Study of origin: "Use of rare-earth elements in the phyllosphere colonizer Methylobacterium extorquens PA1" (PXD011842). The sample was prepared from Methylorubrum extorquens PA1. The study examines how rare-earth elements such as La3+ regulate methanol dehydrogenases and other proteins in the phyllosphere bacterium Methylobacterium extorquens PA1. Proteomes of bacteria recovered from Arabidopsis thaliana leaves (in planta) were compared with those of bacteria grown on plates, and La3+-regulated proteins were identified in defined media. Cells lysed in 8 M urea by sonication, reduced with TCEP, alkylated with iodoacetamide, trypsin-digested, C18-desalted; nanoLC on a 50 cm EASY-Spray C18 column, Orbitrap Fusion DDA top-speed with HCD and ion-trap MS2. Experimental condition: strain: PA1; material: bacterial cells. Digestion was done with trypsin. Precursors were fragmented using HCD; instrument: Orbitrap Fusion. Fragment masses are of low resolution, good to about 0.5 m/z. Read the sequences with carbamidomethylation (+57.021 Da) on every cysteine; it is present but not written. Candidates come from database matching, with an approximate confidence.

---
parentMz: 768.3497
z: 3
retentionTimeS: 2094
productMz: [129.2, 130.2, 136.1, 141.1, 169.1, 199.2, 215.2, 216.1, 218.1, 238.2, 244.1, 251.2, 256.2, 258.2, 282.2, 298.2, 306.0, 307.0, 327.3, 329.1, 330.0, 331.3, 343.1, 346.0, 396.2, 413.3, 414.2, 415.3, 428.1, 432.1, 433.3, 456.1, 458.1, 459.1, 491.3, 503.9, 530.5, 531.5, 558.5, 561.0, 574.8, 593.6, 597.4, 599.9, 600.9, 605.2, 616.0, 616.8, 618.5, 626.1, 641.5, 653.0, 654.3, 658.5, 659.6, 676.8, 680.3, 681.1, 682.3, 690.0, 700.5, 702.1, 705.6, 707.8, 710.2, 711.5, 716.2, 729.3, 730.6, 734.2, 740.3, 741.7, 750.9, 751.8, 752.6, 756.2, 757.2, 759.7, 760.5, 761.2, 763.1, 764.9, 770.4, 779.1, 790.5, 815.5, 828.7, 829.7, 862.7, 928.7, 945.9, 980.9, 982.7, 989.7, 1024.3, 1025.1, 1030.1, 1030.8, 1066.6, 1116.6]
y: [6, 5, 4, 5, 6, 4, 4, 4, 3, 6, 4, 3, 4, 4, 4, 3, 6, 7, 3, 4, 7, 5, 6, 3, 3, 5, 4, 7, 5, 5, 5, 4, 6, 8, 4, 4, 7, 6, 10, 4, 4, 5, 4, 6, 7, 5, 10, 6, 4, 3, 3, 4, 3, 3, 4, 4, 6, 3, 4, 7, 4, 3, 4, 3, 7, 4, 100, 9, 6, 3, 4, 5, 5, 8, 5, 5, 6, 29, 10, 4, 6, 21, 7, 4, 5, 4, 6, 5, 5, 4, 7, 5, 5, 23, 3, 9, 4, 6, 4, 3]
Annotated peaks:
| m/z | ion |
|---|---|
| 491.3 | y4 |
| 729.3 | y6 |
| 558.5 | y10++ |
| 616.0 | y11++ |
| 716.2 | y13++ |
| 764.9 | y14++ |
| 256.2 | b3 |
Top candidate: GTPASCTTPAEN[Deamidated]GMVVHTQTDK
Conf.: 0.60
Could also be: GTPASCTTPAENGMVVHTQ[Deamidated]TDK [0.25]
Protein: Formate dehydrogenase subunit alpha (BK022_05315, A0A1S1P3A3)
Position in protein: 75-96